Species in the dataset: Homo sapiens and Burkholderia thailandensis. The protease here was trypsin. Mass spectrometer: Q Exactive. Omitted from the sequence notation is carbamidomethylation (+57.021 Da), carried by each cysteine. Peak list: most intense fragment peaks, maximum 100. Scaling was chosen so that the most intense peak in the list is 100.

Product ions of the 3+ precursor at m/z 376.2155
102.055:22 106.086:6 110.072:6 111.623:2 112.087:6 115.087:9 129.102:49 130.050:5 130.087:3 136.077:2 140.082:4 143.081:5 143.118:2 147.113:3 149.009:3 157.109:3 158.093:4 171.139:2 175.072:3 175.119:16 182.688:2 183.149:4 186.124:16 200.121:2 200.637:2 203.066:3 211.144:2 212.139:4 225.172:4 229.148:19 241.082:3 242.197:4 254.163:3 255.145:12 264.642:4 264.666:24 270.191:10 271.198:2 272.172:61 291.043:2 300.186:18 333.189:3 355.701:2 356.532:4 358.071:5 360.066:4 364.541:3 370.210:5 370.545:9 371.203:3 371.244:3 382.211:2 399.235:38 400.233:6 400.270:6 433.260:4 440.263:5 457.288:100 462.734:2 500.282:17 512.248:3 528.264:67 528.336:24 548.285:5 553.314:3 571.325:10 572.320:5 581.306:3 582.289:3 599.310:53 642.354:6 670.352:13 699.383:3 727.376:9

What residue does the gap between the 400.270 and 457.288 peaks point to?
The separation is 57.018, consistent with glycine (G) at residue mass 57.021.

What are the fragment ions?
{"175.119": "y1 +R", "272.172": "y2 +P", "400.270": "y3 +K", "200.637": "y3(2+)", "457.288": "y4 +G", "229.148": "y4(2+)", "264.666": "y5(2+) +A", "300.186": "y6(2+) +A", "270.191": "b2 +RI", "399.235": "b3 +E", "200.121": "b3(2+)", "264.642": "b4(2+) +E", "599.310": "b5 +A", "670.352": "b6 +A", "727.376": "b7 +G", "157.109": "y1-H2O", "158.093": "y1-NH3", "254.163": "y2-H2O", "255.145": "y2-NH3", "440.263": "y4-NH3", "355.701": "y7-H2O(2+)", "382.211": "b3-NH3", "581.306": "b5-H2O", "582.289": "b5-NH3", "242.197": "a2", "371.244": "a3", "642.354": "a6", "699.383": "a7", "370.210": "precursor-H2O(3+)", "115.087": "int AA-CO", "143.081": "int AA", "186.124": "int GK", "102.055": "imm. E", "112.087": "imm. R-NH3"}

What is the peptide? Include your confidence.
RIEEAAGKPR
Probability correct: 99%
Other candidates: nothing close